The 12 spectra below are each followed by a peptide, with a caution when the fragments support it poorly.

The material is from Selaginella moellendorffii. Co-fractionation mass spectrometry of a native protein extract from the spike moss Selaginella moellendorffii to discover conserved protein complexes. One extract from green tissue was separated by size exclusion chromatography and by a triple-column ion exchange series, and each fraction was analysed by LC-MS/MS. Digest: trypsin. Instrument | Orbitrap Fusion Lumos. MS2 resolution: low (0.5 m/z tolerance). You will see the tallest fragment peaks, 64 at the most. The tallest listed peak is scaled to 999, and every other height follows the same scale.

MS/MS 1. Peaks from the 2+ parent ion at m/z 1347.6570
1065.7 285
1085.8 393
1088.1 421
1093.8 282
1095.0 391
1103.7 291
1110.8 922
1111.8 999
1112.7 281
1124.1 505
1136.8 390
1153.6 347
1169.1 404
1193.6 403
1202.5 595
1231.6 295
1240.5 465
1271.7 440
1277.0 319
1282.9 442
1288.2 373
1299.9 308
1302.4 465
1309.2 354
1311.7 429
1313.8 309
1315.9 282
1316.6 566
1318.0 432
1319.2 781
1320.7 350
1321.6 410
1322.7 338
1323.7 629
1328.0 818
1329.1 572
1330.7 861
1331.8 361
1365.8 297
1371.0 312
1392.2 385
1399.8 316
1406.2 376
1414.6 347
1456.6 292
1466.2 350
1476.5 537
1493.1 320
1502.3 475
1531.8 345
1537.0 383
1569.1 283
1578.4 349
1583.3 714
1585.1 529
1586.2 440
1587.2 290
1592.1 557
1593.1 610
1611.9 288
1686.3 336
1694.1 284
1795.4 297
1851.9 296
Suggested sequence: unidentified

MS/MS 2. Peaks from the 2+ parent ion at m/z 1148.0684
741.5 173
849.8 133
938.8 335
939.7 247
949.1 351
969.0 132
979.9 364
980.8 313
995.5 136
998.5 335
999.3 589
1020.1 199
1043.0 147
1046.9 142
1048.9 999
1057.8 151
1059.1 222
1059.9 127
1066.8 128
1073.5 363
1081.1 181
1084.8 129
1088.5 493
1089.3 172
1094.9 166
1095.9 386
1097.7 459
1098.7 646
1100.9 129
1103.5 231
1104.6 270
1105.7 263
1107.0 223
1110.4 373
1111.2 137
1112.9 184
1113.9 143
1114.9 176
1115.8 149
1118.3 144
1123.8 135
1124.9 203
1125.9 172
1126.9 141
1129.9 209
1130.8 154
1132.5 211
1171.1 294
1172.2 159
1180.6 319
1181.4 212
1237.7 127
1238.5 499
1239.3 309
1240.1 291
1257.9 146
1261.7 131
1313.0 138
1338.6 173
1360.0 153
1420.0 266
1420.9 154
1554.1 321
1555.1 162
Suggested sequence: unassigned

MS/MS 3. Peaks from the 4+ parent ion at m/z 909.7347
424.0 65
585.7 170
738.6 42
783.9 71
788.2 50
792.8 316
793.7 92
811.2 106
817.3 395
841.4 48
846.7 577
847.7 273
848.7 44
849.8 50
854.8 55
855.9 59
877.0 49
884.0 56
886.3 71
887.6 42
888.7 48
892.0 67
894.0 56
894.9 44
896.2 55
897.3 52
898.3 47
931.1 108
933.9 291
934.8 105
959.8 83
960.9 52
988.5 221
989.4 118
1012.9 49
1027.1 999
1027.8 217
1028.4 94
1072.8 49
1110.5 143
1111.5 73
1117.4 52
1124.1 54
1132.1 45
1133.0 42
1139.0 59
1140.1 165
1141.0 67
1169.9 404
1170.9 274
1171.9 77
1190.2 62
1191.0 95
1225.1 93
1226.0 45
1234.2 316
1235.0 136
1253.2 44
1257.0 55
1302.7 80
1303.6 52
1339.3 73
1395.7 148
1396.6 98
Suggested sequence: GKPVPESVIIVQYIDEVWPETSPLLPQDAFLR
How sure: 90%
Other contenders: none found
Modifications: none
Calculated monoisotopic mass: 3634.9287 Da
Precursor error: -5.2 ppm
Intensity explained: 52%
Order not fixed by the main ion series: G1-V17, P19-E20, P23-L24, P26-R32
Annotation:
y10++: 585.7
y14++: 792.8
y7: 846.7
y7 iso1: 847.7
b17++: 933.9
b18++: 1027.1
b20++: 1140.1
y10: 1169.9
y10 iso1: 1170.9
b21++: 1191.0
b22-H2O++: 1225.1
b22++: 1234.2
b24++: 1339.3
b25++: 1395.7

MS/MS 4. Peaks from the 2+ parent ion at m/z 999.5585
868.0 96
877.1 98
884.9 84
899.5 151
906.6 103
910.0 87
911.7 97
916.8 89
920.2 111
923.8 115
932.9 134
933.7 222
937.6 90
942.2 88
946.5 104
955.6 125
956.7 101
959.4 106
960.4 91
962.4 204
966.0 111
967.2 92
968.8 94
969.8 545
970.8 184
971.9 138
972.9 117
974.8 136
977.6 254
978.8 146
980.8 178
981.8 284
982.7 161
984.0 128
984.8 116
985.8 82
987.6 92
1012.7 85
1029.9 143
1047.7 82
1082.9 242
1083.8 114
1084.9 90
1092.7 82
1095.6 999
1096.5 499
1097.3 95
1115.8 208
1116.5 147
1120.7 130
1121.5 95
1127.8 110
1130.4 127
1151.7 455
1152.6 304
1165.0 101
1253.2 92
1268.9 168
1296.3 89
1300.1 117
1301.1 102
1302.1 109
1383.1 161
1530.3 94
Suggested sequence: INQLFNWLPLAALIEDK
How sure: 55%
Other contenders: anything else - 45%
Annotation:
b7: 916.8
y9: 969.8
y9 iso1: 970.8
b8-NH3: 1012.7
y10: 1082.9
y10 iso1: 1083.8
y11: 1268.9
y12: 1383.1

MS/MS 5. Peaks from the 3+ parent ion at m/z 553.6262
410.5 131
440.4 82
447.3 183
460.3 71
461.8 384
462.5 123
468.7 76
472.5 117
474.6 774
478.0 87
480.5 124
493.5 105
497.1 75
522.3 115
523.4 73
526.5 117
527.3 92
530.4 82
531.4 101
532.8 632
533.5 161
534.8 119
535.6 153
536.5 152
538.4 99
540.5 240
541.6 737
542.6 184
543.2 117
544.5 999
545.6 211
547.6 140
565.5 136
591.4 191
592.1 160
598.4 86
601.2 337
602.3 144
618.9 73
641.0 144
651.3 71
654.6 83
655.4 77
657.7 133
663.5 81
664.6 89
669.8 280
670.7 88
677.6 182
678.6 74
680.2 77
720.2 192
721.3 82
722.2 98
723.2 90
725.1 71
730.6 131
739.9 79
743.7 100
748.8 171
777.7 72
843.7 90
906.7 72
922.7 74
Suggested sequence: YGTGVNGVPHFLVNGK
How sure: 50%
Other contenders: anything else - 50%
Annotation:
b5-H2O: 460.3
y5: 530.4
b11++: 565.5
y11++: 591.4
y12++: 641.0
y13++: 669.8
y6: 677.6
y6 iso1: 678.6

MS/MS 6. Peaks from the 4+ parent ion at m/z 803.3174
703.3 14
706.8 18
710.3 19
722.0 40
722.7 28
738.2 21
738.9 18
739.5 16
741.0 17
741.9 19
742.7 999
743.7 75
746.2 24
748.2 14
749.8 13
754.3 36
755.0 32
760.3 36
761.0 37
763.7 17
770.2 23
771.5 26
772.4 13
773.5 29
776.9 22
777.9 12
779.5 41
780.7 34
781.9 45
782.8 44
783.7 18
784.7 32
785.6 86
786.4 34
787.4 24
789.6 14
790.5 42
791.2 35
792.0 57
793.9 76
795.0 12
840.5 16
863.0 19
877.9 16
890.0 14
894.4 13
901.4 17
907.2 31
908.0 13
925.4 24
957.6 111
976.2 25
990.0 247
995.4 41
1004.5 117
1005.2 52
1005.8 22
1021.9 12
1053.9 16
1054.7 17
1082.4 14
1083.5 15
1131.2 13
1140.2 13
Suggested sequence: no reliable match

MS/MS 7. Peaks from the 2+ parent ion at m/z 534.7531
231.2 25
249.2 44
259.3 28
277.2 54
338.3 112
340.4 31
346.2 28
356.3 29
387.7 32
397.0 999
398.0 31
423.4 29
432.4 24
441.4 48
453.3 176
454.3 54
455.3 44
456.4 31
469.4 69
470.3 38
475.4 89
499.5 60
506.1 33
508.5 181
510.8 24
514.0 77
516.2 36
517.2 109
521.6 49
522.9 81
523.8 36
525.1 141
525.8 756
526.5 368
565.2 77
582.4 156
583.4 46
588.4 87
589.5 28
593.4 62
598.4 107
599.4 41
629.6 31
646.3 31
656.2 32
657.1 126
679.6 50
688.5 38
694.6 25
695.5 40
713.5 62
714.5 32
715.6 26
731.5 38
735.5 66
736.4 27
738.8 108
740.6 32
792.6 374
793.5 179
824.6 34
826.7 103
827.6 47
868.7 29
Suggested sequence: EFPLEDYR
How sure: 95%
Other contenders: none found
Modifications: none
Calculated monoisotopic mass: 1067.4924 Da
Precursor error: -0.7 ppm
Intensity explained: 58%
Order not fixed by the main ion series: E1-F2, Y7-R8
Annotation:
a2: 249.2
b2-H2O: 259.3
b2: 277.2
y2: 338.3
a3: 346.2
b3-H2O: 356.3
y6++: 397.0
y3: 453.3
y3 iso1: 454.3
b4-H2O: 469.4
precursor-H2O++: 525.8
y4: 582.4
y4 iso1: 583.4
a5: 588.4
b5-H2O: 598.4
b5-H2O iso1: 599.4
y5: 695.5
b6-H2O: 713.5
b6-H2O iso1: 714.5
b6: 731.5
y6: 792.6
y6 iso1: 793.5

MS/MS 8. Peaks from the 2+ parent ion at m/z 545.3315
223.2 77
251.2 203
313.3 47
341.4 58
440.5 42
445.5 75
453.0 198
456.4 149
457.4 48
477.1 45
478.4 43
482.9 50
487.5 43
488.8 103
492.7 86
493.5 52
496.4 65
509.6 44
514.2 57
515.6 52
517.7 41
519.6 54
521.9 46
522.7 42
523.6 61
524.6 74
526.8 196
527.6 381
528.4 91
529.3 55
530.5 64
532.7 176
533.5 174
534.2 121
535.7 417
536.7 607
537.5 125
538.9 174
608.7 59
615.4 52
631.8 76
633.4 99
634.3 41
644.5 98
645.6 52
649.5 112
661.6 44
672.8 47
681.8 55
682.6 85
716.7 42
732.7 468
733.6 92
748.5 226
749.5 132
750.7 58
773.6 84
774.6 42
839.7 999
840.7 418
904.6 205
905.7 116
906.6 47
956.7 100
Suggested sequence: AIFILSNRR
How sure: 45%
Other contenders: anything else - 55%
Annotation:
y4-H2O: 514.2
precursor-H2O++: 536.7

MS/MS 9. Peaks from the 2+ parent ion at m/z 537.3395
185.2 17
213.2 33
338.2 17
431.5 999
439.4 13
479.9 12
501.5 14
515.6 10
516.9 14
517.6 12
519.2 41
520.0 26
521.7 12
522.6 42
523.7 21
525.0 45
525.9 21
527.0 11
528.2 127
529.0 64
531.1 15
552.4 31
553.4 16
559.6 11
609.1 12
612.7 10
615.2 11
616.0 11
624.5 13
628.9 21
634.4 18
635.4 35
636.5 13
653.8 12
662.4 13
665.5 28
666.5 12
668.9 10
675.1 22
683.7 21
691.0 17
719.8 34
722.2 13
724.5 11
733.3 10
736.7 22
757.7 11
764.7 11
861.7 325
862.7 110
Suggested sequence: none found

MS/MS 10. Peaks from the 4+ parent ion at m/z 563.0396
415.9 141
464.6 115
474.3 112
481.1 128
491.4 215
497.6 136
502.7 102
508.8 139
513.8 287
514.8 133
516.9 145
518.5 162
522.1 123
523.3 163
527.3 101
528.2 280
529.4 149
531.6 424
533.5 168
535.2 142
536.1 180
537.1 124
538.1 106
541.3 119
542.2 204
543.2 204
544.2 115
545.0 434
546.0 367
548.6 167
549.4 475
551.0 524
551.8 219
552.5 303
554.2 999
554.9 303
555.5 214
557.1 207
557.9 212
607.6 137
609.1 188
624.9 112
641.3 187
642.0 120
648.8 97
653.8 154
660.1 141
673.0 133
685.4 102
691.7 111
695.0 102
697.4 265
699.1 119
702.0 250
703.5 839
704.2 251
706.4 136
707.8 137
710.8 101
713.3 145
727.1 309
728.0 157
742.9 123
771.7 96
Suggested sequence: unidentified

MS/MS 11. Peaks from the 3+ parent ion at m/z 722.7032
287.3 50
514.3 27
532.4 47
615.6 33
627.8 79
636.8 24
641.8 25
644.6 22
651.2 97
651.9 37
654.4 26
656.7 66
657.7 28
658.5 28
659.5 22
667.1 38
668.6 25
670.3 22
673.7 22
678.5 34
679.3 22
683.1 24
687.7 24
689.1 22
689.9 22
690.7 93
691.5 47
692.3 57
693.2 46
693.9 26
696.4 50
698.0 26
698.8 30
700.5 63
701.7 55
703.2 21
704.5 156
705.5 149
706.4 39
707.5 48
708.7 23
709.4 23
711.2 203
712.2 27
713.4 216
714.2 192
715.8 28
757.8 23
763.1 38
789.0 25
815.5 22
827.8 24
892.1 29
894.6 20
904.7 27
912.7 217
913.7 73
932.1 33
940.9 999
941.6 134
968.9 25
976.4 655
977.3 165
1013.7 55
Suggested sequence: unassigned

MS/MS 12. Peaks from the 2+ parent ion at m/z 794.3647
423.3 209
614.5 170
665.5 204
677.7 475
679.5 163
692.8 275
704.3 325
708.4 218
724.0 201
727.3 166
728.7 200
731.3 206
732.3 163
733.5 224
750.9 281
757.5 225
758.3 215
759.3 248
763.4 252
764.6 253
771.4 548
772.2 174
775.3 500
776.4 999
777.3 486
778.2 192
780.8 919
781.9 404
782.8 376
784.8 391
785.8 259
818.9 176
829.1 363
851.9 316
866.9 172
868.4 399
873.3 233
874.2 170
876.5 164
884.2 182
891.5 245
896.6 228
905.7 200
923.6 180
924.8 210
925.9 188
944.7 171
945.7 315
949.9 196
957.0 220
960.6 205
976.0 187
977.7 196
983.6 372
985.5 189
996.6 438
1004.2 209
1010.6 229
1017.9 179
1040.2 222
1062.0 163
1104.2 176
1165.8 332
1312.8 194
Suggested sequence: unassigned